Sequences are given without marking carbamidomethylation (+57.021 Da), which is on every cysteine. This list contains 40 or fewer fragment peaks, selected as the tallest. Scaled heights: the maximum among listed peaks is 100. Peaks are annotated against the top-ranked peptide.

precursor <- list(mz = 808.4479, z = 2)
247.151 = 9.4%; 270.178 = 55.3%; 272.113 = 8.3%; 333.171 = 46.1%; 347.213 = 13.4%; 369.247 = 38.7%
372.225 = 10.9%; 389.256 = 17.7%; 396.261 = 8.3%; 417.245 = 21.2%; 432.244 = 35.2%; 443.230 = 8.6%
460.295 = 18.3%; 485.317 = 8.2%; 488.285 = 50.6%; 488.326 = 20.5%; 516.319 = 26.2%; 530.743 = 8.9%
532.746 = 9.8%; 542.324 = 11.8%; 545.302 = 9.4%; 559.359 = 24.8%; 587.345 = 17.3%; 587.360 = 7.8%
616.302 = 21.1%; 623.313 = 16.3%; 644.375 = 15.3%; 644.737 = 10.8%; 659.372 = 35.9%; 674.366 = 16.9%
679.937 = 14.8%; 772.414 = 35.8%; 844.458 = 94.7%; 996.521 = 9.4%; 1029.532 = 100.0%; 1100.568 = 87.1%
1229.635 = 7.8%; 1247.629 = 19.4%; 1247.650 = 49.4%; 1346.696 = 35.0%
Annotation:
* 333.171 = y_3
* 432.244 = y_4
* 659.372 = y_6
* 844.458 = y_8
* 1029.532 = y_10
* 1100.568 = y_11
* 1247.629 = y_12
* 1346.696 = y_13
* 270.178 = b_3
* 369.247 = b_4
* 516.319 = b_5
* 587.360 = b_6
* 644.375 = b_7
* 1229.635 = y_12-H2O
* 559.359 = a_6
* 417.245 = VVFA internal
Best candidate: GLVVFAGQANNLVDAK [99%]
Chemical formula: C72H118N20O22 | Theoretical neutral mass: 1614.8730 Da | Matched intensity: 62% | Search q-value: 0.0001 | Observed mass: 1614.881 Da | Order not fixed by the main ion series: G1-V3, A9-N10, N11-L12, D14-K16

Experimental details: Sample from Caulobacter vibrioides NA1000. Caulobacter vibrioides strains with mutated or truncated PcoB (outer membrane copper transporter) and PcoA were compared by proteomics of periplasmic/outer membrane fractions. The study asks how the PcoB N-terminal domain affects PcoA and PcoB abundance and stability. Digestion: trypsin. The data come from timsTOF Pro.